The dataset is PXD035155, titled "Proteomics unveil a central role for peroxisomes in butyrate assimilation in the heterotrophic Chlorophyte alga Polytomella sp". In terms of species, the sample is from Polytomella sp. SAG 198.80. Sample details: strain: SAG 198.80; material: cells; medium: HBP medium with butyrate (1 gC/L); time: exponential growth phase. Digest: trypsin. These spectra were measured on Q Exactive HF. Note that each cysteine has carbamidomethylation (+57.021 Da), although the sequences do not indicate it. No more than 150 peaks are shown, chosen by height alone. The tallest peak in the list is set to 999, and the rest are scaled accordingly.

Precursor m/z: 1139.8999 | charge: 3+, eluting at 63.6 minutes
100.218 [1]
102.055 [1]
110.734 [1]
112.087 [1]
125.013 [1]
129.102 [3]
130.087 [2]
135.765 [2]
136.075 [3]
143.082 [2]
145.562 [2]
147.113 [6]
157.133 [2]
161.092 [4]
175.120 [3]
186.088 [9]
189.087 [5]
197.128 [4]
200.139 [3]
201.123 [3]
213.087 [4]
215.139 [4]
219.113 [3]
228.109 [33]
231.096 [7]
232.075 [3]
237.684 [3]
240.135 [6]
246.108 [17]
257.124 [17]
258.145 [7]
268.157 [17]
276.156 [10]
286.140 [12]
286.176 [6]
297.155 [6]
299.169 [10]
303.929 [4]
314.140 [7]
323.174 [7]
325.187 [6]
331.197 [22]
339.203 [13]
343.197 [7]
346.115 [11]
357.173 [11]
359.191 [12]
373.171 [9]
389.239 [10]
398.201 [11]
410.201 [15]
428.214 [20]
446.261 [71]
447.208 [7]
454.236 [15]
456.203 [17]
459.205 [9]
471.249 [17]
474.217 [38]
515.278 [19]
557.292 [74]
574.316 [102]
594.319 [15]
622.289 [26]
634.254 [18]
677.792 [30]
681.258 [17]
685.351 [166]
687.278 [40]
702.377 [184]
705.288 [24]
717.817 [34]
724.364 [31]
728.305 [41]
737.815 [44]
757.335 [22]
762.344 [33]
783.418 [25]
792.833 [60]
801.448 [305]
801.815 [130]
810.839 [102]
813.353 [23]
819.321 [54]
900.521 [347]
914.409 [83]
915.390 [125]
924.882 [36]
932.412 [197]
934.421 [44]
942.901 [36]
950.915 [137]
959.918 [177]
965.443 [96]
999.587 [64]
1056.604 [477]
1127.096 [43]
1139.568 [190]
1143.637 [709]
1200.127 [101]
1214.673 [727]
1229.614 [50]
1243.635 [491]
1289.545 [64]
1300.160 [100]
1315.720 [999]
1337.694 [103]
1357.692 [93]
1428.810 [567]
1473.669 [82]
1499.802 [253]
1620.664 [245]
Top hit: TSGLDCANISFTTTEINAALTASGVVVQQGLEK with a sodium ion in place of a proton (+21.982 Da) (unlocalised)
Conf.: 90%
Neutral mass: 3416.678 Da
Peak identities:
- 102.055: imm E
- 129.102: y1-H2O
- 130.087: y1-NH3
- 143.082: int AA
- 147.113: y1
- 161.092: a2
- 186.088: int AN
- 189.087: b2
- 197.128: int LT-H2O
- 201.123: int IS
- 215.139: int LT
- 232.075: int CA
- 246.108: b3
- 257.124: int QQ
- 258.145: y2-H2O
- 276.156: y2
- 286.140: int GLD
- 286.176: int ALT
- 299.169: int ANI
- 331.197: a4
- 343.197: int SGVV
- 346.115: int CAN
- 359.191: b4
- 373.171: int SGLD
- 389.239: y3
- 428.214: int QGLE
- 446.261: y4
- 456.203: b5-H2O
- 459.205: int CANI
- 474.217: b5
- 557.292: y5-NH3
- 574.316: y5
- 634.254: b6
- 685.351: y6-NH3
- 687.278: b7-H2O
- 702.377: y6
- 705.288: b7
- 801.448: y7
- 819.321: b8
- 900.521: y8
- 914.409: b9-H2O
- 915.390: b9-NH3
- 932.412: b9
- 999.587: y9
- 1056.604: y10
- 1143.637: y11
- 1200.127: y23++
- 1214.673: y12
- 1243.635: y24++
- 1300.160: y25++
- 1315.720: y13
- 1428.810: y14
- 1620.664: b15